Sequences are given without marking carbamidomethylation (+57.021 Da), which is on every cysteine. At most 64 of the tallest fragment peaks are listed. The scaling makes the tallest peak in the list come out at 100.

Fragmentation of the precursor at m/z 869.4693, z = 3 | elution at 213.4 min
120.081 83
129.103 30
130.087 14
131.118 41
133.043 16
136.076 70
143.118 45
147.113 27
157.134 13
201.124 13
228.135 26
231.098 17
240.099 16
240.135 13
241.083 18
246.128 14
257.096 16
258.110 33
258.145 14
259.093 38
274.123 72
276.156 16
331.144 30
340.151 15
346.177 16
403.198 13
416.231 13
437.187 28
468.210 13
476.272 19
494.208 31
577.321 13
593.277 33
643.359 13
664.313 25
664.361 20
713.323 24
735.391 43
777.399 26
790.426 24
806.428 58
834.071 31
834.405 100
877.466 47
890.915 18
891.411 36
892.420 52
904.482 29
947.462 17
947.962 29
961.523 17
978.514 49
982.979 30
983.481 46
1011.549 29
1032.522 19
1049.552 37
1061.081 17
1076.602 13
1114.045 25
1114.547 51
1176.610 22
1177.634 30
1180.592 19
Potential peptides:
1) EEVQVTLGPQHLVGETVFGVAHIF, probability 90%
Error: +12.3 ppm; Share of listed intensity explained: 21%; Backbone bonds with an ion: 8 of 23; Observed mass: 2605.386 Da; Cleavage: one end was not made by the enzyme
Fragment ions: y3 416.231, y6 643.359, y7 790.426, y11 1176.610, y17^2+ 904.482, y19^2+ 1011.549, y20^2+ 1061.081, b2 259.093, b2-H2O 241.083, b3-H2O 340.151, b4-H2O 468.210, b14-H2O^2+ 735.391, a2 231.098, int GVA 228.135, imm(F) 120.081

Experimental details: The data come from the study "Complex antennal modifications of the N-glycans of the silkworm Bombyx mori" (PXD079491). The sample derives from Bombyx mori. The study characterises the N-glycome and N-glycoproteome of the silkworm Bombyx mori larvae and pupae, including virus-susceptible and virus-resistant strains, and finds glucuronylated and phosphorylcholine-modified glycans. The deposited run is a HILIC-enriched tryptic glycopeptide sample used to identify which proteins carry these glycans. The sample: extract: HILIC glycopeptide enrichment, trypsin in-solution digest. Enzyme used for proteolysis: trypsin. Fragment spectra were generated by HCD and measured on Q Exactive HF.